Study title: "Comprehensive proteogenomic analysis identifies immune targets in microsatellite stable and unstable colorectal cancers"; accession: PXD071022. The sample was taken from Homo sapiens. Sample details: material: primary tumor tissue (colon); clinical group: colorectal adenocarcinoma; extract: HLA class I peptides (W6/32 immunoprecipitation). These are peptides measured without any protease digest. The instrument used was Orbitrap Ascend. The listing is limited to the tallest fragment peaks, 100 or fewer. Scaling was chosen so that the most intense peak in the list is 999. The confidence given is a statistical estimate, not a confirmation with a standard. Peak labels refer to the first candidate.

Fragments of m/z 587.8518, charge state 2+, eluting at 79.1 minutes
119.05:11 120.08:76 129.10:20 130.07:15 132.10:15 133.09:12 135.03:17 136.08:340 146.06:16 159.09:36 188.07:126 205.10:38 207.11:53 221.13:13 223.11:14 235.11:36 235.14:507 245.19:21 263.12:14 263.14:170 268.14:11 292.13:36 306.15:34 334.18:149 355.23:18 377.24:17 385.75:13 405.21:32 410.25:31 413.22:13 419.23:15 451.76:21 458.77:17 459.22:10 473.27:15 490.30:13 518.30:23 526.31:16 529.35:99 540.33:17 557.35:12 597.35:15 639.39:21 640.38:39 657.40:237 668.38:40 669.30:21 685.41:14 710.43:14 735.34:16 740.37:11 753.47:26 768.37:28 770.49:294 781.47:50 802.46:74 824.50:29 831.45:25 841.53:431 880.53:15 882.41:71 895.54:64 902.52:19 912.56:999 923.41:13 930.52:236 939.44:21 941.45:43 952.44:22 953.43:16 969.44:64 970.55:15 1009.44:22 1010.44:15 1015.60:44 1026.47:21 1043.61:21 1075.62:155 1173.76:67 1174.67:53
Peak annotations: 132.10 -> y1 +L; 245.19 -> y2 +L; 529.35 -> y4 +RQ; 657.40 -> y5 +Q; 770.49 -> y6 +L; 385.75 -> y6^2; 841.53 -> y7 +A; 912.56 -> y8 +A; 1075.62 -> y9 +Y; 263.14 -> b2 +VY; 334.18 -> b3 +A; 405.21 -> b4 +A; 518.30 -> b5 +L; 802.46 -> b7 +QR; 930.52 -> b8 +Q; 355.23 -> y3-H2O; 640.38 -> y5-NH3; 824.50 -> y7-NH3; 895.54 -> y8-NH3; 235.14 -> a2; 490.30 -> a5; 902.52 -> a8; 306.15 -> int YAA; 413.22 -> int QRQ; 419.23 -> int YAAL; 526.31 -> int LQRQ; 136.08 -> imm(Y)
Putative peptide: VYAALQRQLL
Confidence: 99%
Alternative assignments: n/a
Molecular formula: C54H91N15O14; Precursor mass error: +1.7 ppm; From protein: Plectin (PLEC, Q15149); Taxon: Homo sapiens
Likely co-fragmented peptide: FSYRDVNSW/2 at m/z 587.27, with 205.10 -> y1; 235.11 -> b2; 292.13 -> y2; 669.30 -> b5; 768.37 -> b6; 882.41 -> b7; 939.44 -> y7; 969.44 -> b8